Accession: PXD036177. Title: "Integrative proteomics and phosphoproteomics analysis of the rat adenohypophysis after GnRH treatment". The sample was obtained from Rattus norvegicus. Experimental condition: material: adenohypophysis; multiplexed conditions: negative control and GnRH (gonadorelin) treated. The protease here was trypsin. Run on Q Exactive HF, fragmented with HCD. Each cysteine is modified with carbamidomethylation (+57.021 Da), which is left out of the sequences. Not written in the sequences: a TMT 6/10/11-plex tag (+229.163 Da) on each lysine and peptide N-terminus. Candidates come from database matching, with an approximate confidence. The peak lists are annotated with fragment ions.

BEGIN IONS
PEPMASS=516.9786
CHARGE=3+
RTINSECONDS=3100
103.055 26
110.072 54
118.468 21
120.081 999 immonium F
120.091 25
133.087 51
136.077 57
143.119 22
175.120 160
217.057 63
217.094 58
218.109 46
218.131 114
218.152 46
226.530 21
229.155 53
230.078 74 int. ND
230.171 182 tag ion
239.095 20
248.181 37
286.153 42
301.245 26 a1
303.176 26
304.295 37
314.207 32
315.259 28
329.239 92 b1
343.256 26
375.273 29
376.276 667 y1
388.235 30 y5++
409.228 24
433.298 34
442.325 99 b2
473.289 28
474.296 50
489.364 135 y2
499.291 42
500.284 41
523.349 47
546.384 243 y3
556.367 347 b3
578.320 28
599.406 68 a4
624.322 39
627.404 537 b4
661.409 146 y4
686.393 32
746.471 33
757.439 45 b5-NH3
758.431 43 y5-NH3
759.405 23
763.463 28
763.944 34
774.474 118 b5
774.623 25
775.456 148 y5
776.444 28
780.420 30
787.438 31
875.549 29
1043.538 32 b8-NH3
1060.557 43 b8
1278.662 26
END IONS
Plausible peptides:
  VINAFNDGLK	99%
Molecular formula: C65[13C]8H119N15[15N]2O19 | Monoisotopic mass: 1547.9077 Da | Matched intensity: 70% | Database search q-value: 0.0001 | Precursor neutral mass: 1547.914 Da | Stretches of unproven order: none